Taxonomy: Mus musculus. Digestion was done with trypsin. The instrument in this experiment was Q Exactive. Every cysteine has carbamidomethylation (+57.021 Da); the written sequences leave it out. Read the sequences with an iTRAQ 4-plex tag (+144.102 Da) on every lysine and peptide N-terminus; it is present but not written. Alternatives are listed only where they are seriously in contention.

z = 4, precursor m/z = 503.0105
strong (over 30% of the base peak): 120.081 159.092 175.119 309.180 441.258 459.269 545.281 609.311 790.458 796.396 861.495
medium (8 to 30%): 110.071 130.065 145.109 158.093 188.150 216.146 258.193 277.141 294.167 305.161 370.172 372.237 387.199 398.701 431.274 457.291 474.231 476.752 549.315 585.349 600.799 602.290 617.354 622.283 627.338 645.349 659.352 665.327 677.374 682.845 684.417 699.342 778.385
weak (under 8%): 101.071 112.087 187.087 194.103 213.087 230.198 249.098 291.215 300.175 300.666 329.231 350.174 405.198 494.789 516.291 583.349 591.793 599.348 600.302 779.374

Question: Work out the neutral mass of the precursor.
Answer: Applying (m/z − 1.00728) × 4 yields 2008.013 Da.

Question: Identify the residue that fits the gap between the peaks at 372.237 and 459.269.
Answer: For a gap of 87.032, the match is serine (S), with residue mass 87.032.

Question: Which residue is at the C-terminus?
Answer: Arginine (R)

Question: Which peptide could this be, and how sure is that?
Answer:
  LNSWFQHRPPGASPDR - 99%

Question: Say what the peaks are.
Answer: 175.12 y1; 120.08 F immonium; 159.09 W immonium; 796.40 y8; 545.28 y10(2+); 441.26 b3-18; 459.27 b3; 609.31 y11(2+); 600.80 y11-17(2+); 682.85 y12(2+); 387.20 y3; 617.35 a4; 145.11 tag ion; 476.75 y9(2+); 372.24 b2; 294.17 internal-HR; 431.27 a3; 699.34 y7; 627.34 b4-18; 110.07 H immonium; 602.29 y6; 258.19 b1; 398.70 y8(2+); 474.23 y4; 645.35 b4; 778.39 y8-18; 370.17 y3-17; 158.09 y1-17; 779.37 y8-17; 101.07 Q immonium; 600.30 y11-18(2+); 194.10 y3(2+); 213.09 internal-PD; 112.09 R-17 immonium; 230.20 a1; 350.17 y7(2+)

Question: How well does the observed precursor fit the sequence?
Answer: Error in ppm: -1.0 (calculated m/z 503.0110).

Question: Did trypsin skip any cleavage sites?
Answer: No.